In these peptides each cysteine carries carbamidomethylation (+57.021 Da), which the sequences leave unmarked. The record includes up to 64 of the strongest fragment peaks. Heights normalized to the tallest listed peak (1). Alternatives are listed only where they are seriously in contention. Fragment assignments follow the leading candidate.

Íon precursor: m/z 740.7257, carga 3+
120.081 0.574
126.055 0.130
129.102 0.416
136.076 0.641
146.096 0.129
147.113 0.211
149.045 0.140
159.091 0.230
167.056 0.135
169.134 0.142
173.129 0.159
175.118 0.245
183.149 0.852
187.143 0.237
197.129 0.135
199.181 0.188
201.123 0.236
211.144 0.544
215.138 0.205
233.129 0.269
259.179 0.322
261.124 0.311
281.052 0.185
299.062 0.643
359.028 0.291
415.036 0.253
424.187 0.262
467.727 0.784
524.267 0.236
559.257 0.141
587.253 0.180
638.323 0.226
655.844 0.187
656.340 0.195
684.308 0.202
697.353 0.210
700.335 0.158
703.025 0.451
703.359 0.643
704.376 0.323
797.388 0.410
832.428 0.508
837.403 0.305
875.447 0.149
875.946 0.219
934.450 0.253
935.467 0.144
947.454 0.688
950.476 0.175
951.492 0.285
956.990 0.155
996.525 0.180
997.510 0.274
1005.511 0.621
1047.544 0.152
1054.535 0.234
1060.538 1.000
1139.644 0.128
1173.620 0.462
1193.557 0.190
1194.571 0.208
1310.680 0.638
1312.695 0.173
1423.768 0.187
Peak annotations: no assignments
Leading candidate: no reliable match

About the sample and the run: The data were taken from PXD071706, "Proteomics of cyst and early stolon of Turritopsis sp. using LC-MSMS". Conditions of this sample: organism: Turritopsis sp; material: cyst; treatment: mechanical injury. Digest: trypsin. Acquisition details: instrument LTQ Orbitrap, fragmentation HCD.